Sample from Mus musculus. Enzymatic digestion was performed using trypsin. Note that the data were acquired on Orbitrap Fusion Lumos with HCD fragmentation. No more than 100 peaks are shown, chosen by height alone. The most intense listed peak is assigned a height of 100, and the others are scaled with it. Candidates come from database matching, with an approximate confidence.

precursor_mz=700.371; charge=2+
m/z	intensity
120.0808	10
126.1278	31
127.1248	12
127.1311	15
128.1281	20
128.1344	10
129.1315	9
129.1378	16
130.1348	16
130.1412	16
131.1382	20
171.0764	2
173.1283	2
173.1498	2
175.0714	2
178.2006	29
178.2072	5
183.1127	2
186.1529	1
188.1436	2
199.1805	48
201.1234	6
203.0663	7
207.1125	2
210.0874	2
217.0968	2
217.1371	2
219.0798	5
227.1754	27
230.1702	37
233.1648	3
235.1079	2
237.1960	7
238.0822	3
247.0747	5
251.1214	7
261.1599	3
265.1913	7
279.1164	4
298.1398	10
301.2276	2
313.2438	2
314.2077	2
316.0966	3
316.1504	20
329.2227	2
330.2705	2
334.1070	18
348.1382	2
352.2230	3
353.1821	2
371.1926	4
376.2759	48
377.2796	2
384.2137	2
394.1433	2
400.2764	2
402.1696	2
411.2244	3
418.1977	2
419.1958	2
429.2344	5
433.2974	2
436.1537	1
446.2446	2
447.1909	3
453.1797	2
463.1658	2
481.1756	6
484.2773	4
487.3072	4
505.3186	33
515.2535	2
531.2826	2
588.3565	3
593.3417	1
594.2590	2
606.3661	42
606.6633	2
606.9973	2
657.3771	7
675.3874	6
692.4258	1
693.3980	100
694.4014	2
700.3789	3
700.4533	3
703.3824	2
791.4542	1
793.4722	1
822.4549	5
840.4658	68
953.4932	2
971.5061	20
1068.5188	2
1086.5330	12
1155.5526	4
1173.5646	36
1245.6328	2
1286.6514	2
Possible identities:
  ILSDMFSTEK[TMT6plex] (99%)
Elemental formula: C59[13C]4H103N12[15N]O20S; Calculated monoisotopic mass: 1398.7268 Da; Explained intensity: 85%; Species: Mus musculus; Observed mass: 1398.727 Da; Order not fixed by the main ion series: none
Peak assignments: 693.3980 y4; 840.4658 y5; 376.2759 y1; 199.1805 a2; 606.3661 y3; 230.1702 cleaved tag; 1173.5646 y8; 505.3186 y2; 126.1278 reporter ion; 227.1754 b2; 316.1504 internal-LSD; 131.1382 reporter ion; 128.1281 reporter ion; 971.5061 y6; 334.1070 internal-SDM; 129.1378 reporter ion; 130.1412 reporter ion; 130.1348 reporter ion; 127.1311 reporter ion; 127.1248 reporter ion; 1086.5330 y7; 128.1344 reporter ion; 120.0808 imm. F; 298.1398 internal-LSD-H2O; 129.1315 reporter ion; 251.1214 internal-MF-CO; 203.0663 internal-SD; 675.3874 y4-H2O; 481.1756 internal-SDMF; 201.1234 internal-LS; 822.4549 y5-H2O; 219.0798 internal-DM-CO; 247.0747 internal-DM; 429.2344 b4; 279.1164 internal-MF; 1155.5526 y8-H2O; 487.3072 y2-H2O; 588.3565 y3-H2O; 447.1909 internal-LSDM; 411.2244 b4-H2O; 316.0966 internal-SDM-H2O; 394.1433 internal-DMF; 183.1127 internal-LS-H2O; 175.0714 internal-SD-CO; 1286.6514 y9; 694.4014 y4 13C; 235.1079 internal-FS; 173.1283 internal-LS-CO; 314.2077 b3; 217.0968 internal-FS-H2O; 377.2796 y1 13C; 207.1125 internal-FS-CO; 1068.5188 y7-H2O; 953.4932 y6-H2O